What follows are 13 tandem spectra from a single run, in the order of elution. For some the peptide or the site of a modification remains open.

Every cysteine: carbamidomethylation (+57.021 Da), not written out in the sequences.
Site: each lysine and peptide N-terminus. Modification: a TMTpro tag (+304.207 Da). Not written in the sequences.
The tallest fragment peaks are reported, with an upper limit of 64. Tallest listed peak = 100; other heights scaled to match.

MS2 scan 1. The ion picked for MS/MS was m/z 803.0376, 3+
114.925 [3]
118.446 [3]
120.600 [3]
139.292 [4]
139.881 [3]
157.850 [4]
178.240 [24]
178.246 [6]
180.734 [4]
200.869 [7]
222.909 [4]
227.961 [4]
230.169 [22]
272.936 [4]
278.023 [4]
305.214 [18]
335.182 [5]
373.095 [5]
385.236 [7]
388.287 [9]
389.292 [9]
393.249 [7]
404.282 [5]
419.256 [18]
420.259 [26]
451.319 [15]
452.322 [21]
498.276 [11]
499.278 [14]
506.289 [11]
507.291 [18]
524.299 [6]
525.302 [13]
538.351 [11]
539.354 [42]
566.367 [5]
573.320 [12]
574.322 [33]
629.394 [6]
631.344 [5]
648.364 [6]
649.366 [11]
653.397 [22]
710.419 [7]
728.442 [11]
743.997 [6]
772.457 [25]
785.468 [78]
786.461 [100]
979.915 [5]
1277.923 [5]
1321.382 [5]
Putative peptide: no peptide assigned
Observed mass: 2406.091 Da

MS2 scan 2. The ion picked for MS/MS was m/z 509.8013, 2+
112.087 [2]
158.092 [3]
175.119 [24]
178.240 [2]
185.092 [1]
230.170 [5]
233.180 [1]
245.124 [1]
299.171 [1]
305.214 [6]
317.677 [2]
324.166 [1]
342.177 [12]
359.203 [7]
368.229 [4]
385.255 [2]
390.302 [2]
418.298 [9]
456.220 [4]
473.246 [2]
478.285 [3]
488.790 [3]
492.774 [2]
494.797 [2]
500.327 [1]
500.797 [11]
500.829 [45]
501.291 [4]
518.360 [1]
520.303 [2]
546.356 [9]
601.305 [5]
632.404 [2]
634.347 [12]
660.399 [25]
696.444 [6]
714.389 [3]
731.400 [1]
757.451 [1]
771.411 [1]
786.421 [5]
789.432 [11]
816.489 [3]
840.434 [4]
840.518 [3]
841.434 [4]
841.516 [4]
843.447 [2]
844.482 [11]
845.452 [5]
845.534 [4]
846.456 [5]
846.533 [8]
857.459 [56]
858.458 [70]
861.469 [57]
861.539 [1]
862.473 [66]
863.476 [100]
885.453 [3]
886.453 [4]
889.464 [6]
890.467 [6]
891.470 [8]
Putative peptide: unknown
Observed mass: 1017.588 Da

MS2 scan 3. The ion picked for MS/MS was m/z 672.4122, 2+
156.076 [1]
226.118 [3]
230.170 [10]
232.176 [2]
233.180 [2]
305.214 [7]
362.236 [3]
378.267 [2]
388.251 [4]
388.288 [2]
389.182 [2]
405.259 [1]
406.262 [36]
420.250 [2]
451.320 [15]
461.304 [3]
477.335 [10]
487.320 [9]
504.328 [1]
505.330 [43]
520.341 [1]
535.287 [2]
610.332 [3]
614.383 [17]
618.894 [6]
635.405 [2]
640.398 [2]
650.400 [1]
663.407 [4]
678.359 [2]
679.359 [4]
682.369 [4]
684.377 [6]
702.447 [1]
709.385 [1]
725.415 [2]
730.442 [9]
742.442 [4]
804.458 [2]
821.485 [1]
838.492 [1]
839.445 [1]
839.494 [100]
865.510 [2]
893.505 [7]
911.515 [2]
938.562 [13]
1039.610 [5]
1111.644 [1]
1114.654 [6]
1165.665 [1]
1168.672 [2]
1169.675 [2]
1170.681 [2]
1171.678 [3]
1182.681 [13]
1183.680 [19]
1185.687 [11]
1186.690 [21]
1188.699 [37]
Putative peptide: no peptide assigned
Observed mass: 1342.810 Da

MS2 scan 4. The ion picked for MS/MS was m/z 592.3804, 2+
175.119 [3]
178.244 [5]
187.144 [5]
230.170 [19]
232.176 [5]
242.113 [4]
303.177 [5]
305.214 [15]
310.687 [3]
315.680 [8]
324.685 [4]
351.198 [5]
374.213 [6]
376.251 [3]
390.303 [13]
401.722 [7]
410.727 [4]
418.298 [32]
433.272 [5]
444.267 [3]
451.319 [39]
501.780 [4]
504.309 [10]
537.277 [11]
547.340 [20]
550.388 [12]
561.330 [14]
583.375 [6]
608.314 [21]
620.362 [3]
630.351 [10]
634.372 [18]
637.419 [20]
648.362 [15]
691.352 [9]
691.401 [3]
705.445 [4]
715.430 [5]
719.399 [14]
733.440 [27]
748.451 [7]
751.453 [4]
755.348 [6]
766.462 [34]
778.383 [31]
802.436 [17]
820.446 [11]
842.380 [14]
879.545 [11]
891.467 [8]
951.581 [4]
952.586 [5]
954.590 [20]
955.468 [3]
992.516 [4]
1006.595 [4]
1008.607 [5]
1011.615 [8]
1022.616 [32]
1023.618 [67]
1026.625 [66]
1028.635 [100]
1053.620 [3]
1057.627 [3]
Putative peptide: not identified
Observed mass: 1182.746 Da

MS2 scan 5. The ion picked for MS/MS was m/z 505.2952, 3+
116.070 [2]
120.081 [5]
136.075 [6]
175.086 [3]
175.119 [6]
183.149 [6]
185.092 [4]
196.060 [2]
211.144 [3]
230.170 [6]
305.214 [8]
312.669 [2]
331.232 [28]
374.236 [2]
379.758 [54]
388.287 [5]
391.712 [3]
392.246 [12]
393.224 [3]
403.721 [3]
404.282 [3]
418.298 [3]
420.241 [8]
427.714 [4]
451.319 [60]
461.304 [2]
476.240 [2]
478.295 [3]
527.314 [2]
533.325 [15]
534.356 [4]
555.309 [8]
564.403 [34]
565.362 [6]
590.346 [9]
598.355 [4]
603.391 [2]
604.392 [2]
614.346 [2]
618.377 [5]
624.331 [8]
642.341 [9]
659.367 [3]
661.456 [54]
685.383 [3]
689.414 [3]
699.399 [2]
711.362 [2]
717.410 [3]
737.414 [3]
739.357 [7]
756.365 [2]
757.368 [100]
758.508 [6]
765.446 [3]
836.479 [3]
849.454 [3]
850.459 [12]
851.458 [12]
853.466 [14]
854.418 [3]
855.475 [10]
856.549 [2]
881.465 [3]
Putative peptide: no confident match
Observed mass: 1512.864 Da

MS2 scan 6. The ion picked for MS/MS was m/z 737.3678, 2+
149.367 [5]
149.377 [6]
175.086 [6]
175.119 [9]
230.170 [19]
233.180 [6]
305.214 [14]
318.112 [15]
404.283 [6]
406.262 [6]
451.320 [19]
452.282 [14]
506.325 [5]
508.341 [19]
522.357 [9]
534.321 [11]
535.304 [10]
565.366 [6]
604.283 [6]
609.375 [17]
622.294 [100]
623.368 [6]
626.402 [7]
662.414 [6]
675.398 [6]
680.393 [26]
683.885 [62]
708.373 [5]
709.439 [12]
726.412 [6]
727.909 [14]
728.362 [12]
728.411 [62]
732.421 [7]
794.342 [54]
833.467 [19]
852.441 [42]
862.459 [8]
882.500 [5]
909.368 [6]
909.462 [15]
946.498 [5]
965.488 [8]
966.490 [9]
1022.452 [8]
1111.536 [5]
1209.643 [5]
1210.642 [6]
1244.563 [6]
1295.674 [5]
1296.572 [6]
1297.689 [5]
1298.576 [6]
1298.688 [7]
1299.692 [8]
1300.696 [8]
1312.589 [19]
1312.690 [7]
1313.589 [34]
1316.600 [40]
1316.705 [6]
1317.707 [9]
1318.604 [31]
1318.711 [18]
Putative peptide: no peptide assigned
Observed mass: 1472.721 Da

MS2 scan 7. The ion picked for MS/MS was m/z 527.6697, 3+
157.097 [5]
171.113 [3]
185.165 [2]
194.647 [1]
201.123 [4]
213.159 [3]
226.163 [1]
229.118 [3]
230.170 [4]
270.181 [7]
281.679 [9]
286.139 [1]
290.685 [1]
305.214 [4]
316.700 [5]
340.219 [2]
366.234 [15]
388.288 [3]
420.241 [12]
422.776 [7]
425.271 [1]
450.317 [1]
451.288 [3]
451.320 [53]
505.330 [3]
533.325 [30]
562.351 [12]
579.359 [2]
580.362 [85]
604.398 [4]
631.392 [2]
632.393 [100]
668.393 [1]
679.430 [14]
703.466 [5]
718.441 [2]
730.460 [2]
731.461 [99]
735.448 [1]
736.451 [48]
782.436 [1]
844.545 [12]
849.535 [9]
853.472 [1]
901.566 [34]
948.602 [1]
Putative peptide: no confident match
Observed mass: 1579.987 Da

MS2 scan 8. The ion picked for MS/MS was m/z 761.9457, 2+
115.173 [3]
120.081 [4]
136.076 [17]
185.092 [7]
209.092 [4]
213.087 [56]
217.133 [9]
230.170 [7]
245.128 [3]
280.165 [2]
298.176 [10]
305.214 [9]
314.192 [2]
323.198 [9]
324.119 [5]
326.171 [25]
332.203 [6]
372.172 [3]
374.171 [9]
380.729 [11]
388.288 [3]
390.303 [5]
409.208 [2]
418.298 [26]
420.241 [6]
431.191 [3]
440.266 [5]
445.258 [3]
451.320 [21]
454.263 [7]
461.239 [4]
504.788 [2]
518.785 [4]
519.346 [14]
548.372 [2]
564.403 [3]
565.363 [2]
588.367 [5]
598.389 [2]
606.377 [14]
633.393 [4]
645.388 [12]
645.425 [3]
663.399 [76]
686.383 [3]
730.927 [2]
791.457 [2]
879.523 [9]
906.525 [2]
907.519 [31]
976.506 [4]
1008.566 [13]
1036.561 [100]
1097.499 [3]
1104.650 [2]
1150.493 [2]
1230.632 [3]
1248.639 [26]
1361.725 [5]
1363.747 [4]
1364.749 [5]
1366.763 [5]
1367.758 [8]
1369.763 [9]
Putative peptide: not identified
Observed mass: 1521.877 Da

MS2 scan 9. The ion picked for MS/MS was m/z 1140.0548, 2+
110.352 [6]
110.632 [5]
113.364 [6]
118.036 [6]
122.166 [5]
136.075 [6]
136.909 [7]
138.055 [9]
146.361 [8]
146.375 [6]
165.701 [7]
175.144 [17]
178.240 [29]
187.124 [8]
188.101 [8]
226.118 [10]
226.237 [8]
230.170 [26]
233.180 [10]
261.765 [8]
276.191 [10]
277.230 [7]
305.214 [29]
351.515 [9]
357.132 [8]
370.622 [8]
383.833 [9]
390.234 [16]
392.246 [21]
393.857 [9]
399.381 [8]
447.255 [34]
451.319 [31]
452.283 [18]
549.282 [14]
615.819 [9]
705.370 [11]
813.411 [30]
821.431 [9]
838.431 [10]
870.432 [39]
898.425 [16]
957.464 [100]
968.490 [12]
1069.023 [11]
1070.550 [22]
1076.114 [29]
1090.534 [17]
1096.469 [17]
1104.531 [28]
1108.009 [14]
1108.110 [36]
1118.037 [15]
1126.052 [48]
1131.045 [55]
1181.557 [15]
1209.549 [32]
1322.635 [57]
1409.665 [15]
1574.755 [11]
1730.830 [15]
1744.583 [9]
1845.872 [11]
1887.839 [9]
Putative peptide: none found
Observed mass: 2278.095 Da

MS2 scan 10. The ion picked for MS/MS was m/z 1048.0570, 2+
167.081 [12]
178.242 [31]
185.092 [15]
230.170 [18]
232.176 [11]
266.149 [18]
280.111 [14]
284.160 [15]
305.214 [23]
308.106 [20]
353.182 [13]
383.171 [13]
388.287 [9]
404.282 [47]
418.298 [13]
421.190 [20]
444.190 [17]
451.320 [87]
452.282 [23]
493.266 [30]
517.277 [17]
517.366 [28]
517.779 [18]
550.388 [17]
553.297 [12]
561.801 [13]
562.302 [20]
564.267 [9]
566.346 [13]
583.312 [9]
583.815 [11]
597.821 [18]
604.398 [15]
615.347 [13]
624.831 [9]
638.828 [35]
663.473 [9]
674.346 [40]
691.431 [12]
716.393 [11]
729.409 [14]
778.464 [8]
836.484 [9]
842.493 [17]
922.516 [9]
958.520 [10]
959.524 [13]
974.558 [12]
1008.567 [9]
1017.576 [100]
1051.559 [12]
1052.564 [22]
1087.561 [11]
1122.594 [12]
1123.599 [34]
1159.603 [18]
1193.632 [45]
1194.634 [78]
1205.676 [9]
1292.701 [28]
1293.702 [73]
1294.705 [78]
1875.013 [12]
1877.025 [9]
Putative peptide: not identified
Observed mass: 2094.099 Da

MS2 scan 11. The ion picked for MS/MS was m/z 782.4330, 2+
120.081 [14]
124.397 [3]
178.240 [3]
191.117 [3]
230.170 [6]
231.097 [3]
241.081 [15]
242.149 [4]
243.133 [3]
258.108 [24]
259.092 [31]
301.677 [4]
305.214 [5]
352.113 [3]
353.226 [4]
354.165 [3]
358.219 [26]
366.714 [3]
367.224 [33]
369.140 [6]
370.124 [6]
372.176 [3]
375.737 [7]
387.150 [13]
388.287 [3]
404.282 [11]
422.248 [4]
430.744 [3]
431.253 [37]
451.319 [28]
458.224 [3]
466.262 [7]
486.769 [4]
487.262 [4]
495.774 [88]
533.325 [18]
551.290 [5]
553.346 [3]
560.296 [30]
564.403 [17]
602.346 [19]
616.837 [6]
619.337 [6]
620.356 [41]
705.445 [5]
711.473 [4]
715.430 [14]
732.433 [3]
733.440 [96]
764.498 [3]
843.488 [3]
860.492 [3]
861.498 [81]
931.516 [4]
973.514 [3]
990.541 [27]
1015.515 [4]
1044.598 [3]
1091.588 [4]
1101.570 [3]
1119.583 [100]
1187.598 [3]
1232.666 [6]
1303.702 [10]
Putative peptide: no reliable match
Observed mass: 1562.851 Da
Several fragments fit a peptide of similar m/z: EANLQALIATGGDINAAIER (3+, m/z 782.10): 619.337 [b3]; 931.516 [b6]; 1015.515 [y10]; 1044.598 [b7]; 1187.598 [y12]

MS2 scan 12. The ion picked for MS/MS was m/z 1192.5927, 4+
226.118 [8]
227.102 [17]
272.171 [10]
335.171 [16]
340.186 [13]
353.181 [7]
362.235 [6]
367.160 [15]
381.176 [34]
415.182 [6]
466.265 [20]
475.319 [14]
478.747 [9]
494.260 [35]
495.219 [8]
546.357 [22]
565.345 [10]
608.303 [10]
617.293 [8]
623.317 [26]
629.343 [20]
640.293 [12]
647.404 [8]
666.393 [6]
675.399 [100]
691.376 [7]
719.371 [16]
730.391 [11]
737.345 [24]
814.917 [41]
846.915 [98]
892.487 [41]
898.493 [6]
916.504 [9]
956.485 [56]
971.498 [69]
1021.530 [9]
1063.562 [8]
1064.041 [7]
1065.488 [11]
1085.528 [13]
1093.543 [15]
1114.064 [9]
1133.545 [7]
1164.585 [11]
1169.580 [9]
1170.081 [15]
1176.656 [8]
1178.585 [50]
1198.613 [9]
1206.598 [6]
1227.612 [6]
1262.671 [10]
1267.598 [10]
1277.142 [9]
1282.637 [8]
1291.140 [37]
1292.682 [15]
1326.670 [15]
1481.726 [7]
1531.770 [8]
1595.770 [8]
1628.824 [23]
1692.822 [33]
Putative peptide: not identified
Observed mass: 4766.342 Da

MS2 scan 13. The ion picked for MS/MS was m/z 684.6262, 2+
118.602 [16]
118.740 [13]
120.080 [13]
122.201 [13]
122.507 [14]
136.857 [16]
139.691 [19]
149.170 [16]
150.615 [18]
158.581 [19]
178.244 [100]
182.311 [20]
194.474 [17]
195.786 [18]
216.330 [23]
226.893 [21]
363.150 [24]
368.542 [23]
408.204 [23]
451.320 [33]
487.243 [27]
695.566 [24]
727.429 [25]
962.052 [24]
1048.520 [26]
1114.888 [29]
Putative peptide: no reliable match
Observed mass: 1367.238 Da

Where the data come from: The sample was prepared from Homo sapiens. Cell pellets lysed in NP-40 buffer with protease and phosphatase inhibitors; 50 µg protein trypsin-digested, TMTpro labelled, fractionated, and analysed on an Orbitrap Fusion Lumos with MS2 acquisition. Recorded for this sample: strain: GSC456; material: glioblastoma stem cells; health: glioblastoma; fraction: 04. Protein cleavage by trypsin. The mass spectrometer used was Orbitrap Fusion Lumos, with HCD as the fragmentation method.